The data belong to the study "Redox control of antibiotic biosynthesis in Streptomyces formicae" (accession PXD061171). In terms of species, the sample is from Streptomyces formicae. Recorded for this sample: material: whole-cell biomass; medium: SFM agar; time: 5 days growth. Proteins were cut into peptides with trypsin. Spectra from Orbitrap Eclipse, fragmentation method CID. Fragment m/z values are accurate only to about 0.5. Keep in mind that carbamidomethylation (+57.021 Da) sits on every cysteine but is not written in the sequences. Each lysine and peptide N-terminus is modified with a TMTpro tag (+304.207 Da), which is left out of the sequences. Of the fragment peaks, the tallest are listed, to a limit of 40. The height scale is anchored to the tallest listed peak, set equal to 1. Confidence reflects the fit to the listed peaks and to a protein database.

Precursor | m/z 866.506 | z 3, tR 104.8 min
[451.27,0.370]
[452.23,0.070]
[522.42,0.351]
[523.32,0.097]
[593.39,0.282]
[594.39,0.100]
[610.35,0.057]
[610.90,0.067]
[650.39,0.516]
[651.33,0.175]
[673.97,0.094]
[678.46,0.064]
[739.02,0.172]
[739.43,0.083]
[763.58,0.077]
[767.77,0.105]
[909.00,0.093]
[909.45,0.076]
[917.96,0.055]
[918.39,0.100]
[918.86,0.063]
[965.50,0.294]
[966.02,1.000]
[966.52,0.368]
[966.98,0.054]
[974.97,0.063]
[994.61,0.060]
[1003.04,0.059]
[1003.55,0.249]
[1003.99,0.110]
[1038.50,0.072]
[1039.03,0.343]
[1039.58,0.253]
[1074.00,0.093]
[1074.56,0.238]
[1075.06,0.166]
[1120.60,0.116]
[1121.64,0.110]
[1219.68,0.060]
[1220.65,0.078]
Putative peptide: GSSADLATIVSGLGSLTIGAAK, probability 90%
Monoisotopic mass: 2596.4933 Da
Matched intensity: 71%
Bond coverage: 10 of 21
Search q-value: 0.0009
From protein: Roadblock/LAMTOR2 domain-containing protein (KY5_5428, A0A291QG02)
Residues: 82-103
Taxon: Streptomyces formicae
Residues whose order the peaks leave open: G1-S2, S3-I9, S11-L13, S15-T17
Interpreted peaks: 966.02 b18-H2O²⁺, 650.39 y4, 451.27 y1, 522.42 y2, 1039.03 b20²⁺, 593.39 y3, 1003.55 b19²⁺, 1074.56 b21²⁺, 651.33 y4 13C, 739.02 b13²⁺, 1075.06 y20²⁺, 1120.60 b9, 1121.64 y9, 767.77 b14²⁺, 594.39 y3 13C, 918.39 b17²⁺, 523.32 y2 13C, 909.00 b17-H2O²⁺, 763.58 y5, 452.23 y1 13C, 1219.68 b10, 610.35 b10²⁺